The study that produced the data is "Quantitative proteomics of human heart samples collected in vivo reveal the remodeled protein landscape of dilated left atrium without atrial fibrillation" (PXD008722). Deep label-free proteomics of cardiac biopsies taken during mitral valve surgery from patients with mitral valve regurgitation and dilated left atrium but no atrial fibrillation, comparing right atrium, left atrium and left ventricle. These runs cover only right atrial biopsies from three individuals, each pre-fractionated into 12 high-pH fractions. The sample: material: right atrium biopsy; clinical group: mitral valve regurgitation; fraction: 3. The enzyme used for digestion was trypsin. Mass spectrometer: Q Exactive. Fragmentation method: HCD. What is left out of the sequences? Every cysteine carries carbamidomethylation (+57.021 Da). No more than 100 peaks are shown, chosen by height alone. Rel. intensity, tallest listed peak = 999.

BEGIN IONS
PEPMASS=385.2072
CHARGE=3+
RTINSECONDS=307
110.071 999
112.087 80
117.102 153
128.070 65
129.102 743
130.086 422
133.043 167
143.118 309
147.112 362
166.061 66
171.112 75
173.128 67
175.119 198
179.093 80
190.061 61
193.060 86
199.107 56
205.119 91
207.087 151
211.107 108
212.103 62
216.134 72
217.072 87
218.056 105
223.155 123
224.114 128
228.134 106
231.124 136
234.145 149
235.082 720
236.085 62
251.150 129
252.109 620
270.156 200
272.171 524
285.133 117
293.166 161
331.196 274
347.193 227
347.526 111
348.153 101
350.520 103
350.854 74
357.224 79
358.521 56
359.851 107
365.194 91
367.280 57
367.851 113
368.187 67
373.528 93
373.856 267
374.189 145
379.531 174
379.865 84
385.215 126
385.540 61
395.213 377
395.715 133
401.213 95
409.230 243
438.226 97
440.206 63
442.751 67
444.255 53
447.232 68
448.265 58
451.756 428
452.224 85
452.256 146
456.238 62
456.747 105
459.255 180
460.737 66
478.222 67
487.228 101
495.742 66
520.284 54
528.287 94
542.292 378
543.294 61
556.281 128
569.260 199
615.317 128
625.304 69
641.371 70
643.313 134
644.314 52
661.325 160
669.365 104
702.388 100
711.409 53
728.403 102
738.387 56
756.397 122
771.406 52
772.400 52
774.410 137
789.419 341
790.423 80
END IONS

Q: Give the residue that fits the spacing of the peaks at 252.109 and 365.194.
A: The interval measures 113.085 and matches leucine or isoleucine (L/I), residue mass 113.084.

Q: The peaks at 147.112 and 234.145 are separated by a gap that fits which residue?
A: The separation is 87.033, consistent with serine (S) at residue mass 87.032.

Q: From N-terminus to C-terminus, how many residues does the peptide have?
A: Residues: 11.

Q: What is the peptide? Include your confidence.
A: NHLSSRPGASK
Conf.: 99%

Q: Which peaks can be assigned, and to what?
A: [(110.07, "imm(H)"), (129.10, "y1-H2O"), (235.08, "b2-NH3"), (252.11, "b2"), (451.76, "y9²⁺"), (130.09, "y1-NH3"), (395.21, "y8²⁺"), (147.11, "y1"), (789.42, "y8"), (347.19, "y10³⁺"), (459.26, "y5"), (379.53, "precursor-NH3³⁺"), (234.15, "y2"), (452.26, "y9²⁺ isotope"), (395.72, "y8²⁺ isotope"), (224.11, "a2"), (347.53, "y10³⁺ isotope"), (702.39, "y7"), (365.19, "b3"), (452.22, "b4"), (379.87, "precursor-NH3³⁺ isotope"), (112.09, "imm(R-NH3)"), (790.42, "y8 isotope"), (216.13, "y2-H2O"), (442.75, "y9-H2O²⁺"), (460.74, "b9²⁺"), (495.74, "b10-NH3²⁺"), (236.09, "b2-NH3 isotope"), (520.28, "y10²⁺"), (444.26, "int(LSSR)"), (772.40, "y8-NH3"), (771.41, "y8-H2O")]